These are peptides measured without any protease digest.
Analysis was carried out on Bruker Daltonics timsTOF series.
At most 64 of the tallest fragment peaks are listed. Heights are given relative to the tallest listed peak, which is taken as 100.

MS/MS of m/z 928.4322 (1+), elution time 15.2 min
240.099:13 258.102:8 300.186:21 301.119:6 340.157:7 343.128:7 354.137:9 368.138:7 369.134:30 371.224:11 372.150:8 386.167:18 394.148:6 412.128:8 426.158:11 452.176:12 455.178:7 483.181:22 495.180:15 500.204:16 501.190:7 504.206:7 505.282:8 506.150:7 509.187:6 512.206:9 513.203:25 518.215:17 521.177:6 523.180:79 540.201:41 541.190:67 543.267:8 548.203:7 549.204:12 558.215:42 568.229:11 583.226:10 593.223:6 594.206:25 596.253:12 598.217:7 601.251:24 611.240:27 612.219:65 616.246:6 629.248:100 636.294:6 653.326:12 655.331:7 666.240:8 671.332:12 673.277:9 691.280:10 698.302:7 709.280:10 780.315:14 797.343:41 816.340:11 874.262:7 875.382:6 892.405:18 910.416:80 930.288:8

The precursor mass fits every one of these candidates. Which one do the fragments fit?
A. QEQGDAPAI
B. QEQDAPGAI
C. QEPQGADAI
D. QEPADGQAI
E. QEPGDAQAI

Candidate A.

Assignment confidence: confident, 99%
Fragment ions: b2 258.10, y3 300.19, y4 371.22, QGDA internal 372.15, b3 386.17, b4-NH3 426.16, b5-H2O 540.20, b5-NH3 541.19, y6 543.27, b5 558.22, a6 601.25, b6-H2O 611.24, b6-NH3 612.22, b6 629.25, y7-H2O 653.33, y7 671.33, b7-NH3 709.28, b8-NH3 780.32, b8 797.34, precursor-H2O 910.42